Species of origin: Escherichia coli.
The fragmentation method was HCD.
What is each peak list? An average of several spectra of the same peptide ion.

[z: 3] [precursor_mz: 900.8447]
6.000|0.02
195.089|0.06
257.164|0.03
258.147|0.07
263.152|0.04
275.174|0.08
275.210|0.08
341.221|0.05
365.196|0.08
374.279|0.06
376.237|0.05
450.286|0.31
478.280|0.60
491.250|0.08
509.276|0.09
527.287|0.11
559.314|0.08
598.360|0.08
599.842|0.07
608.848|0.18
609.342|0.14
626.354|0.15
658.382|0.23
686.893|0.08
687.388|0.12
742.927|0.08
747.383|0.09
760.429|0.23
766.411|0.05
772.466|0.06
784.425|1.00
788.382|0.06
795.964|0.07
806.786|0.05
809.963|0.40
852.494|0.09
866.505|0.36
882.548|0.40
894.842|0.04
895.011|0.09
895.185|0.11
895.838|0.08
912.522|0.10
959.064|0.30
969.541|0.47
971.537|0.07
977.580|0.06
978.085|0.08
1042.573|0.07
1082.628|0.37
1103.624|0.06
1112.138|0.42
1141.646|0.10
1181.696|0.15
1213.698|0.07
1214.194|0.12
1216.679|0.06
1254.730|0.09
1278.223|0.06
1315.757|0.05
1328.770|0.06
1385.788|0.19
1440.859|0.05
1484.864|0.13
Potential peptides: {"IGIGHPGDKNKVVGFVLGKPPVSEQK": "high, 99%"}
Intensity explained: 79%
Backbone bonds with an ion: 14 of 25
Residues whose order the peaks leave open: I1-G4, P6-D8, K9-K11, P20-V22, S23-E24, Q25-K26
Assignments: 784.43 [y7], 478.28 [b5], 969.54 [y9], 1112.14 [y21^2], 809.96 [b16^2], 1082.63 [y10], 866.51 [b17^2], 450.29 [a5], 959.06 [b19^2], 760.43 [b15^2], 658.38 [b13^2], 1385.79 [y13], 608.85 [b12^2], 1181.70 [y11], 609.34 [b12^2 isotope], 1484.86 [y14], 687.39 [b14^2 isotope], 1214.19 [b24^2 isotope], 895.19 [prec-18^3 isotope], 912.52 [y8], 747.38 [b8], 895.01 [b18^2], 491.25 [y4], 742.93 [y14^2], 559.31 [b11^2], 365.20 [int. GIGH], 978.09 [y18^2 isotope], 275.17 [y2], 686.89 [b14^2], 599.84 [b12-18^2], 1213.70 [b24^2], 258.15 [y2-17], 1216.68 [b12], 1103.62 [y21-17^2], 977.58 [y18^2], 195.09 [int. GH], 1328.77 [y12], 766.41 [y7-18], 1315.76 [b13], 341.22 [b4], 894.84 [prec-18^3], 257.16 [y2-18]